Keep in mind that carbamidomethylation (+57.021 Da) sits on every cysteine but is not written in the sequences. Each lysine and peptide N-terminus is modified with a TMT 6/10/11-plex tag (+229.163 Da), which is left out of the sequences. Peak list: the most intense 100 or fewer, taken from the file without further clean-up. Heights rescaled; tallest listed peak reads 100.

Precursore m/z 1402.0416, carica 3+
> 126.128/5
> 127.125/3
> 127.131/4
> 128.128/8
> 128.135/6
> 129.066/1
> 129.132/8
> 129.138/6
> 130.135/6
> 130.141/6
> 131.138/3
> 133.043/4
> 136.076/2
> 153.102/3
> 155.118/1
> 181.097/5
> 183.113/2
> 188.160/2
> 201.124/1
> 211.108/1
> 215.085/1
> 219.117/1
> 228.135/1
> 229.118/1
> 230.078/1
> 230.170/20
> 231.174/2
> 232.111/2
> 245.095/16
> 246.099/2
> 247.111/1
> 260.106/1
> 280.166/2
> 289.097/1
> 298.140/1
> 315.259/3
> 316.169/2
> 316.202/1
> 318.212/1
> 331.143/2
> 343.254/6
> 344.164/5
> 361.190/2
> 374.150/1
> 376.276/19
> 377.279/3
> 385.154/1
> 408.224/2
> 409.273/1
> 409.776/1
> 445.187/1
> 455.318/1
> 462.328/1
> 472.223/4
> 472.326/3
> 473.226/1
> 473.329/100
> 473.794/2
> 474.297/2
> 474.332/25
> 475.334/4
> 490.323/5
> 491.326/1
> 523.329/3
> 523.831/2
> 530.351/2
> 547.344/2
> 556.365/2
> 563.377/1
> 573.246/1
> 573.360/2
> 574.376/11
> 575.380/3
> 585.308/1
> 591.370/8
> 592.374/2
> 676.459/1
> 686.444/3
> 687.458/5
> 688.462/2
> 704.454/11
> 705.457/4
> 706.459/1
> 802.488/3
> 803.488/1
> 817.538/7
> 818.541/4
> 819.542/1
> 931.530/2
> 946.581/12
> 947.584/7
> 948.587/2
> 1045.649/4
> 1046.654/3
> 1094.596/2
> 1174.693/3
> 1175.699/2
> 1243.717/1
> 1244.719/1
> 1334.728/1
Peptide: LFTLIEVECLGACVNAPM[+15.9949]VQINDNYYEDLTPK (prob. 0.90)
Mods: oxidation on M18 | Calculated monoisotopic mass: 4203.0984 Da | Matched intensity: 90% | Bonds covered: 16 of 31 | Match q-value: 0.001 | Protein match: NADH dehydrogenase [ubiquinone] flavoprotein 2, mitochondrial (Ndufv2, Q9D6J6) | Species: Mus musculus | Order not fixed by the main ion series: L10-Y25
Interpreted peaks:
376.276	y1
473.329	y2
574.376	y3
687.458	y4
802.488	y5
931.530	y6
1094.596	y7
343.254	b1
490.323	b2
591.370	b3
704.454	b4
817.538	b5
946.581	b6
1045.649	b7
1174.693	b8
1334.728	b9
455.318	y2-H2O
556.365	y3-H2O
573.360	b3-H2O
686.444	b4-H2O
315.259	a1
462.328	a2
563.377	a3
676.459	a4
129.066	int GA
201.124	int EV-CO
211.108	int EV-H2O
219.117	int M[+15.9949]V-CO
228.135	int VQ
229.118	int EV
230.078	int ND
232.111	int CV-CO
245.095	int PM[+15.9949]
247.111	int M[+15.9949]V
260.106	int CV
289.097	int GAC
331.143	int CLG
344.164	int PM[+15.9949]V
374.150	int CVN
445.187	int ACVN
472.223	int PM[+15.9949]VQ
585.308	int PM[+15.9949]VQI
133.043	Imm-C(cam)
136.076	Imm-Y
230.170	cleaved tag
126.128	reporter
127.125	reporter
127.131	reporter
128.128	reporter
128.135	reporter
129.132	reporter
129.138	reporter
130.135	reporter
130.141	reporter
131.138	reporter
231.174	cleaved tag isotope
246.099	int PM[+15.9949] isotope
377.279	y1 isotope
473.226	int PM[+15.9949]VQ isotope
474.332	y2 isotope
475.334	y2 2nd isotope
491.326	b2 isotope
575.380	y3 isotope
592.374	b3 isotope
688.462	y4 isotope
705.457	b4 isotope
706.459	b4 2nd isotope
803.488	y5 isotope
818.541	b5 isotope
819.542	b5 2nd isotope
947.584	b6 isotope
948.587	b6 2nd isotope
1046.654	b7 isotope
1175.699	b8 isotope

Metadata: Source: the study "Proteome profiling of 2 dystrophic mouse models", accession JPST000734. Species: Mus musculus. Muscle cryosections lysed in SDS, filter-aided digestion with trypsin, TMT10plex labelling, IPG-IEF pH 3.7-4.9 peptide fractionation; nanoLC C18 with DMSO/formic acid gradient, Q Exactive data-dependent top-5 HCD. Sample conditions: strain: C57BL/6 background; material: tibialis anterior muscle; health: mixed: healthy and Duchenne muscular dystrophy models; multiplexed genotypes: wild type, mdx, mdx52 (3 mice each); fraction: IEF fraction 11. Cleavage enzyme: trypsin. Fragmentation by HCD; spectra measured on Q Exactive.